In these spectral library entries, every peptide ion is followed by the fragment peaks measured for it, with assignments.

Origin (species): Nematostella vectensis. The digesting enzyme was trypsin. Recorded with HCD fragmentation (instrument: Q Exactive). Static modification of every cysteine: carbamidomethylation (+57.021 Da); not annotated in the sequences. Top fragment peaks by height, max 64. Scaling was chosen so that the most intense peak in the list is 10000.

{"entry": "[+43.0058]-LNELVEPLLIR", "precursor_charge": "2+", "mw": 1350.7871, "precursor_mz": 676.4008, "MZ": [839.529, 400.182, 129.102, 611.424, 740.463, 244.093, 120.081, 271.140, 357.176, 136.076, 952.610, 157.097, 97.932, 175.119, 97.938, 228.135, 513.266, 143.082, 260.140, 201.124, 1065.549, 132.081, 1081.644, 199.180, 104.053, 875.820, 253.702, 616.115, 414.087, 216.098, 130.086, 115.086, 1297.039, 101.071, 1063.581, 385.811, 207.110, 165.959, 148.889], "h": [10000, 8848, 8682, 8618, 8364, 7578, 7114, 6177, 5469, 4692, 4573, 4500, 3892, 3557, 1801, 1774, 1696, 1648, 1628, 1439, 1423, 1366, 1230, 1174, 1146, 1136, 1132, 1115, 1114, 1091, 1064, 1049, 1046, 1019, 1015, 955, 894, 839, 770], "ion": ["y_7", "b_3", "a_1", "y_5", "y_6", "internal-NE", "", "b_2", "internal-NEL", "", "y_8", "b_1", "", "y_1", "", "", "b_4", "", "", "", "", "", "y_9", "", "", "", "", "", "", "internal-NE-CO", "", "", "", "", "", "", "", "", ""]}
Match confidence: 90%

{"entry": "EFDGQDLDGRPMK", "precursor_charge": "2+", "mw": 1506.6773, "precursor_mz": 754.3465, "MZ": [588.327, 249.123, 231.113, 259.108, 931.467, 816.438, 703.358, 558.779, 745.842, 745.335, 374.136, 375.206, 120.081, 301.112, 616.287, 1116.547, 1231.562, 129.102, 147.113, 737.325, 186.089, 431.158, 130.086, 736.327, 448.181, 710.350, 460.232, 284.088, 674.239, 399.112, 1042.494, 607.776, 173.056, 575.260, 1103.481, 521.757, 277.119, 430.171, 190.082, 1133.475, 204.086, 913.450, 278.152, 607.281, 541.261, 416.143, 689.819, 550.272, 798.427, 1115.469, 201.106, 688.345, 685.342, 229.100, 136.075, 656.229, 1059.521, 175.119, 349.345, 1276.415, 498.200, 263.104, 110.072, 863.284], "h": [10000, 9023, 8227, 6661, 6527, 6506, 6413, 5385, 5119, 4866, 4328, 4235, 3661, 3532, 3457, 3279, 3018, 2253, 2176, 2121, 2003, 1943, 1939, 1721, 1667, 1656, 1624, 1621, 1596, 1565, 888, 844, 842, 831, 815, 799, 788, 773, 768, 767, 760, 707, 676, 655, 627, 617, 602, 578, 572, 565, 557, 548, 544, 542, 515, 513, 513, 481, 473, 454, 451, 449, 436, 432], "ion": ["y_5", "a_2", "", "b_2-H2O", "y_8", "y_7", "y_6", "y_10²⁺", "prec-NH3²⁺", "prec-H2O²⁺", "b_3-H2O", "y_3", "F immonium", "internal-DGQ", "y_11²⁺", "y_10", "y_11", "y_1-H2O", "y_1", "", "internal-GQ", "b_4-H2O", "y_1-NH3", "", "internal-FDGQ", "", "", "", "b_6-H2O", "", "y_9-NH3", "y_11-NH3²⁺", "internal-DG", "", "", "y_9-NH3²⁺", "b_2", "", "", "b_10", "", "y_8-H2O", "y_2", "y_11-H2O²⁺", "", "internal-DGQD", "y_12²⁺", "y_10-NH3²⁺", "y_7-H2O", "b_10-H2O", "internal-PM-CO", "", "y_6-H2O", "internal-PM", "", "", "y_9", "", "", "", "", "internal-FD", "", ""]}
Match confidence: 99%

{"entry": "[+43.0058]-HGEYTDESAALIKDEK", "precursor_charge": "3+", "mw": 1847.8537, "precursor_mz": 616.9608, "MZ": [129.102, 607.834, 258.145, 276.156, 816.481, 607.335, 147.113, 632.359, 519.278, 596.340, 745.445, 153.077, 130.086, 930.411, 465.710, 765.858, 391.181, 602.625, 779.352, 167.081, 887.517, 173.129, 350.106, 611.284, 184.108, 260.197, 729.253, 974.563, 408.744, 843.512, 181.072, 927.310, 240.134, 136.076, 242.186, 245.076, 835.396, 703.267, 826.355, 175.119, 513.175, 502.263, 972.578, 210.025, 371.138, 390.198, 834.900, 212.021, 244.129, 778.849, 233.165, 541.335, 945.331, 442.232, 217.081, 904.447, 883.454, 746.274, 1028.573, 596.212, 608.816, 331.233, 185.128, 357.214], "h": [10000, 9108, 7570, 7388, 5948, 5892, 4965, 4881, 4652, 4607, 4298, 3711, 3329, 3271, 3234, 3150, 3051, 3023, 2969, 2916, 2823, 2621, 2525, 2472, 2432, 2391, 2289, 2230, 2068, 2063, 2038, 2035, 1986, 1972, 1972, 1893, 1884, 1792, 1749, 1745, 1745, 1706, 1685, 1675, 1671, 1565, 1532, 1511, 1511, 1476, 1469, 1415, 1408, 1400, 1391, 1357, 1325, 1318, 1304, 1292, 1271, 1252, 1239, 1235], "ion": ["y_1-H2O", "", "y_2-H2O", "y_2", "y_7", "", "y_1", "y_5", "y_4", "", "y_6", "a_1", "y_1-NH3", "", "", "", "y_3", "", "", "", "y_8", "", "", "prec-NH3³⁺", "", "", "", "", "y_7²⁺", "", "b_1", "", "", "Y immonium", "", "", "y_15²⁺+i", "", "", "", "", "", "", "", "", "", "y_15²⁺", "", "", "b_14-NH3²⁺", "", "", "", "", "", "", "", "b_6", "", "", "", "", "", "internal-IKD"]}
Match confidence: 90%